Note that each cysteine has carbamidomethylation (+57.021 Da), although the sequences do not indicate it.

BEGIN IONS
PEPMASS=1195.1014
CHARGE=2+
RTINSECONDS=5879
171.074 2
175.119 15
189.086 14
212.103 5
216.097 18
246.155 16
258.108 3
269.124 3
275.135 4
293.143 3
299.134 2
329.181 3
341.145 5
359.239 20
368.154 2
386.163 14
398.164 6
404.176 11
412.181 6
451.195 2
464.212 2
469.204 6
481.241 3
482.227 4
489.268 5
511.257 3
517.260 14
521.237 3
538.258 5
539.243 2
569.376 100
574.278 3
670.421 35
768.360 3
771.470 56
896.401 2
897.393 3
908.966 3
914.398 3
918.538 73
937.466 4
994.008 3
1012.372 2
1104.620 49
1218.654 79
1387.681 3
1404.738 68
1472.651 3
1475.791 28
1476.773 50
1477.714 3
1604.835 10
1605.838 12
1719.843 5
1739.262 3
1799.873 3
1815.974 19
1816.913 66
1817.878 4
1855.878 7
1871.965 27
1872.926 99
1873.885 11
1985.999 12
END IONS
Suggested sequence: STSQLGPNEAWNWFTTPILAR (prob. 0.99)
Modified residues: none | Molecular formula: C109H161N29O32 | Monoisotopic mass: 2388.1862 Da | Precursor mass error: +0.8 ppm | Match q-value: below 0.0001 | Protein: Uncharacterized protein (SMACR_07505, A0A8S8ZHL2) | Position in protein: 242-262 | Neutral mass: 2388.188 Da | Residues whose order the peaks leave open: S1-T2, S3-Q4, P7-N8, P17-I18
Fragment ions: [(175.119, "y1"), (246.155, "y2"), (359.239, "y3"), (569.376, "y5"), (670.421, "y6"), (771.470, "y7"), (918.538, "y8"), (1104.620, "y9"), (1218.654, "y10"), (1404.738, "y11"), (1475.791, "y12"), (1604.835, "y13"), (1872.926, "y16"), (1985.999, "y17"), (189.086, "b2"), (404.176, "b4"), (517.260, "b5"), (574.278, "b6"), (171.074, "b2-H2O"), (258.108, "b3-H2O"), (386.163, "b4-H2O"), (896.401, "b9-H2O"), (897.393, "b9-NH3"), (489.268, "a5"), (212.103, "int. PN"), (216.097, "int. SQ"), (269.124, "int. GPN"), (329.181, "int. SQL"), (341.145, "int. PNE"), (398.164, "int. GPNE"), (412.181, "int. PNEA"), (1605.838, "y13 13C")]

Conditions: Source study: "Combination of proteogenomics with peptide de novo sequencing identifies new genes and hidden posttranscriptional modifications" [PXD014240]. The origin of the sample is Sordaria macrospora. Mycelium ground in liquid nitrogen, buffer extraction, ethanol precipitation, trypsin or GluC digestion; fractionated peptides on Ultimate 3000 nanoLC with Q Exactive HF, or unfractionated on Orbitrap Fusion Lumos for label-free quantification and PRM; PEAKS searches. Recorded for this sample: strain: R19027 (wild type); genotype: wild type; genome: PRJNA391581; material: mycelium; time: 7 days; medium: BMM liquid medium; method: trypsin digestion, pH 8. Protease: trypsin.